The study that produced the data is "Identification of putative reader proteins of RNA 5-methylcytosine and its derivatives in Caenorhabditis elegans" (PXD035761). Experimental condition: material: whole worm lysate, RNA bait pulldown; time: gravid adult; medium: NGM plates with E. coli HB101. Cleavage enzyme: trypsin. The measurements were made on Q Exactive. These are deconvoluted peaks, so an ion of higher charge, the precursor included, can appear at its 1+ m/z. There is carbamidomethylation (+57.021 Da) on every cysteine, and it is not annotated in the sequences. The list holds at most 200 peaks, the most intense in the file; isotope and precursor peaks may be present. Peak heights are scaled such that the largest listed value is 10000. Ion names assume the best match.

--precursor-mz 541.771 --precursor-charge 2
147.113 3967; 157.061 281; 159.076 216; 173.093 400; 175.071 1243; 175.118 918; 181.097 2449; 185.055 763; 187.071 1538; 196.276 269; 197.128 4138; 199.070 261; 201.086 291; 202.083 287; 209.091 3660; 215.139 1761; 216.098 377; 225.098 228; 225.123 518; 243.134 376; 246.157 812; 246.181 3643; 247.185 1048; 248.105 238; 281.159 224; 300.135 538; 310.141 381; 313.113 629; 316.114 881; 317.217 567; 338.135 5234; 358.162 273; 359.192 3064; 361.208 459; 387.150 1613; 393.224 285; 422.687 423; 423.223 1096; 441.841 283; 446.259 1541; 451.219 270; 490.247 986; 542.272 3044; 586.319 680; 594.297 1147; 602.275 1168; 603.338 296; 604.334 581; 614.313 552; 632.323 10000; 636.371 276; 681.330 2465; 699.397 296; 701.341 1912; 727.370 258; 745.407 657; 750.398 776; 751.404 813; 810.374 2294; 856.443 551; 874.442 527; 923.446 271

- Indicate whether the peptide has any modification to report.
  Yes. To be listed: cyclisation to pyroglutamate on the N-terminus.

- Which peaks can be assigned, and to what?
  632.323 [y6], 338.135 [b3], 147.113 [y1], 209.091 [b2], 246.181 [y2], 181.097 [a2], 215.139 [int. EI-CO], 387.150 [int. GEEA], 446.259 [y4], 187.071 [int. GE], 423.223 [a4], 247.185 [y2 isotope], 316.114 [int. GEE], 745.407 [y7], 317.217 [y3], 614.313 [y6-H2O], 856.443 [y8-H2O], 874.442 [y8], 225.123 [int. EI-H2O], 173.093 [int. EA-CO], 310.141 [a3], 243.134 [int. EI], 201.086 [int. EA], 451.219 [b4], 159.076 [int. GE-CO]

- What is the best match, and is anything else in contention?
  (pyro)-QPEIGEEAVK [99%]

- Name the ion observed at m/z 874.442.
  That peak, m/z 874.442, is y8: the last 8 residues (EIGEEAVK), charge 1+.

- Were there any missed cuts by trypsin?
  No, none.